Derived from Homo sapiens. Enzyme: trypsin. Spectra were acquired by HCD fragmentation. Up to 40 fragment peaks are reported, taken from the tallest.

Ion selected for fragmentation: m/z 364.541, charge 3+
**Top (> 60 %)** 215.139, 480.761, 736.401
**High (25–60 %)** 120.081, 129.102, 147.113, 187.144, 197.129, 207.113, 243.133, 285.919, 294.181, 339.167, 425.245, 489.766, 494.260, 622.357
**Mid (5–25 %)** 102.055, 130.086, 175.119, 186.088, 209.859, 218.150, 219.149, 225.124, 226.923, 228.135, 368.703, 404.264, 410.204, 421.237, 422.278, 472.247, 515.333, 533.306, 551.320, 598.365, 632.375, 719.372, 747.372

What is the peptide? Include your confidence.
IELNAEKFK (99%)

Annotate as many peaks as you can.
102.055 = imm E, 120.081 = imm F, 129.102 = y1-H2O, 130.086 = y1-NH3, 147.113 = y1, 186.088 = internal NA, 215.139 = a2, 225.124 = b2-H2O, 228.135 = internal LN, 243.133 = b2, 294.181 = y2, 368.703 = y6++, 404.264 = y3-H2O, 422.278 = y3, 425.245 = y7++, 480.761 = y8-H2O++, 489.766 = y8++, 533.306 = y4-H2O, 551.320 = y4, 622.357 = y5, 719.372 = y6-NH3, 736.401 = y6